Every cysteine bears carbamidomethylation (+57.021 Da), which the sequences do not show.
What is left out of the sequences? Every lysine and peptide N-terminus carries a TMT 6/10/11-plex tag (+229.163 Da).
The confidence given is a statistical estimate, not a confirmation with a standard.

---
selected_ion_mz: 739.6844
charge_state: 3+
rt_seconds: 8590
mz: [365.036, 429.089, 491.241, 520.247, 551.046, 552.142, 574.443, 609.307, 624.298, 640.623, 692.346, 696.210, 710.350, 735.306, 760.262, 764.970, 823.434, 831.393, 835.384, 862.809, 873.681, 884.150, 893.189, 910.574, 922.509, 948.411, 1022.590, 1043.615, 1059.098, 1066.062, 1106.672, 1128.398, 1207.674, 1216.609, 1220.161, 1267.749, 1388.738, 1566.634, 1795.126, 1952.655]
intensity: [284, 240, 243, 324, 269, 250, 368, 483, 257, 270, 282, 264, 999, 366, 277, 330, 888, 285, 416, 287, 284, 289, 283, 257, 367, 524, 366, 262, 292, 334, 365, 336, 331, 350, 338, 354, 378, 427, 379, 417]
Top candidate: YSETLVSEMNVEDCGVR
Match probability: 90%
Error: +1.0 ppm; Matched intensity: 29%; Bond coverage: 7 of 16; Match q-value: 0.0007; Protein's organism: Mytilus galloprovincialis; Neutral mass: 2216.031 Da; Stretches of unproven order: Y1-E3, S7-M9, N10-V11, E12-D13, C14-R17
Assignments: 491.24 y4, 609.31 b3, 692.35 b4-H2O, 710.35 b4, 735.31 y6, 823.43 b5, 922.51 b6, 948.41 y8

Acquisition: Biological source: Mytilus galloprovincialis. Experimental condition: run type: fraction series; material: gills; mixed conditions: control, solvent control (acetone) and TDCPP 10 µg/L at 7 and 28 days; extract: high pH reversed-phase peptide fraction; fraction: fraction 1. Enzyme used for proteolysis: trypsin. Instrument = LTQ Orbitrap Elite.